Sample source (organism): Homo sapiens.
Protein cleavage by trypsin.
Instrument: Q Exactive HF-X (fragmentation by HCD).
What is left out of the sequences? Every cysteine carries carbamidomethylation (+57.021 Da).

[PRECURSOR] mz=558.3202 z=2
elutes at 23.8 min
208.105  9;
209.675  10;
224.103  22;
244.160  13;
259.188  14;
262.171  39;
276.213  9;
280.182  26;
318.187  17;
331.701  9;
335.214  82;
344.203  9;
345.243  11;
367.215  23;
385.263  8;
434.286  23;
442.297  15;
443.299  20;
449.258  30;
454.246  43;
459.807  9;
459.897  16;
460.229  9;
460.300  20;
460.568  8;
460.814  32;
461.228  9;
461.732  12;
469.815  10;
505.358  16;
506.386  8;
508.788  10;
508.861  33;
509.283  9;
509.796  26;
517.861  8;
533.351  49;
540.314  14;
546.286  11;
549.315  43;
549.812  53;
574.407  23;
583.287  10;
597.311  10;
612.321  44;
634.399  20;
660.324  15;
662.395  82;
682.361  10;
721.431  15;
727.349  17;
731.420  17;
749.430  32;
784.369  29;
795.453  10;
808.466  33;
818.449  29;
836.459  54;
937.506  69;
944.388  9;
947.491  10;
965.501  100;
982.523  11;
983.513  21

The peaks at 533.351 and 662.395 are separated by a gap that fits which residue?
Peak-to-peak difference 129.044; matches glutamate (E), residue mass 129.043.

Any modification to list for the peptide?
Yes, record a heavy SILAC label on R1 and a SILAC label on K10.

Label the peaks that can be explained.
280.182 y2 | 367.215 y3 | 454.246 y4 | 583.287 y5 | 682.361 y6 | 335.214 b3 | 434.286 b4 | 533.351 b5 | 662.395 b6 | 331.701 b6^2+ | 749.430 b7 | 836.459 b8 | 965.501 b9 | 262.171 y2-18 | 318.187 b3-17 | 731.420 b7-18 | 818.449 b8-18 | 947.491 b9-18 | 505.358 a5 | 634.399 a6 | 721.431 a7 | 808.466 a8 | 937.506 a9 | 549.315 parent-18^2+ | 549.812 parent-17^2+

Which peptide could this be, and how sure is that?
{"R(+6.02)ATVVESSEK(+4.03)": 0.99}

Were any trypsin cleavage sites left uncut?
No missed cleavages.

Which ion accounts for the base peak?
m/z 965.501 is assigned as b9, that is, the first 9 residues (RATVVESSE), charge 1+.

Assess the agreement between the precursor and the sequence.
The theoretical m/z is 558.3186, which gives an error of +2.8 ppm.